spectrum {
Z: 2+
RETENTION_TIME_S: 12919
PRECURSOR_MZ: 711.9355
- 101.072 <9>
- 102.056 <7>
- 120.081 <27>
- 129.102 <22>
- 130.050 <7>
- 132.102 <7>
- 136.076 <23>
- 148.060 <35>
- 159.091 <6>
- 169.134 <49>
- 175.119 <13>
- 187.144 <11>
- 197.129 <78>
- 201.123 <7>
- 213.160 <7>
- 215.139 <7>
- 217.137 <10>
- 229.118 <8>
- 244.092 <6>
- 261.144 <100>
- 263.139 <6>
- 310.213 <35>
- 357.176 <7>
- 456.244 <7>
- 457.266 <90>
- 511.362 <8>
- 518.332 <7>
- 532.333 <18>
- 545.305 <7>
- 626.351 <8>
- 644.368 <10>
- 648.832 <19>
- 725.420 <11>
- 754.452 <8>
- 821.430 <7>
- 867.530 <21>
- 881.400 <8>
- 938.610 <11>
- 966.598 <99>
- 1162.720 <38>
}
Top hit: KIGLVQDLVPVLE (confident)
Mods: none
Monoisotopic mass: 1421.8494 Da
Bond coverage: 7 of 12
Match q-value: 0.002
Neutral mass: 1421.856 Da
Cleavage: one end was not made by the enzyme
Order not shown by the fragments: K1-V5, Q6-D7
Marked peaks:
148.060: y(1)
261.144: y(2)
457.266: y(4)
511.362: b(5)
754.452: b(7)
867.530: b(8)
966.598: b(9)
532.333: b(10)^2+
1162.720: b(11)
130.050: y(1)-18
938.610: a(9)
169.134: internal VP-28
197.129: internal VP
201.123: internal DL-28
213.160: internal LV
229.118: internal DL
244.092: internal QD
310.213: internal LVP
357.176: internal QDL
456.244: internal LVQD
101.072: imm Q
102.056: imm E

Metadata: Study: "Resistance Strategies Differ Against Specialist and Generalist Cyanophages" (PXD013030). Recorded for this sample: organism: Synechococcus; treatment: cyanophage infection. The sample was digested using trypsin. MS/MS on Q Exactive, fragmentation by HCD.